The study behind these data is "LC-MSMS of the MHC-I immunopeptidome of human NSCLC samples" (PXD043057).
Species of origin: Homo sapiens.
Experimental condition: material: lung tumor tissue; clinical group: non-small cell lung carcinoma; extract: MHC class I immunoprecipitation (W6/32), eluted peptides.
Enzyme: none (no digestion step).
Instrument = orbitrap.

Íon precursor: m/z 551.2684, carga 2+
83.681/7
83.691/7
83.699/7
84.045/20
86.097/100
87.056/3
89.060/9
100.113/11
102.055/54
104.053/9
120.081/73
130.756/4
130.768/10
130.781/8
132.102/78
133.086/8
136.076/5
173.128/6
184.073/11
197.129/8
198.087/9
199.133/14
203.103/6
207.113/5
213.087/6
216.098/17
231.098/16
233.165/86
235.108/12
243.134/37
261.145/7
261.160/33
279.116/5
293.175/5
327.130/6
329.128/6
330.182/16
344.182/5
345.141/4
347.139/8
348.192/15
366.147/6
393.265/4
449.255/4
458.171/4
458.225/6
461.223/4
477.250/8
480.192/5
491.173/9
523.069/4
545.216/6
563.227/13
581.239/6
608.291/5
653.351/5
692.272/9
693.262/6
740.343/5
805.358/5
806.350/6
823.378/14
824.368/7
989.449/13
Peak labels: y1 +L 132.102; y2 +E 261.145; b2 +FL 261.160; b3 +S 348.192; b6 +FMN 740.343; y2-H2O 243.134; y3-H2O 344.182; y4-H2O 458.225; b3-H2O 330.182; b4-H2O 477.250; b5-H2O 608.291; b7-H2O 823.378; b7-NH3 824.368; a2 233.165; internal NT-H2O 198.087; internal TE-CO 203.103; internal SF-CO 207.113; internal TE-H2O 213.087; internal NT 216.098; internal TE 231.098; internal SF 235.108; internal FM 279.116; internal NTE-H2O 327.130; internal MNT-H2O 329.128; internal NTE 345.141; internal MNT 347.139; internal SFM 366.147; internal SFMN 480.192; imm. E-H2O 84.045; imm. L/I 86.097; imm. N 87.056; imm. E 102.055; imm. M 104.053; imm. F 120.081
Best candidate: FLSFMNTEL 99%
Modified residues: none; Chemical formula: C51H76N10O15S; Mass error: +0.9 ppm; Backbone bonds with an ion: 5 of 8; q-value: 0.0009; Protein: Protein S100-A11 (S100A11, P31949); Position in protein: 39-47; Stretches of unproven order: F1-L2, F4-N6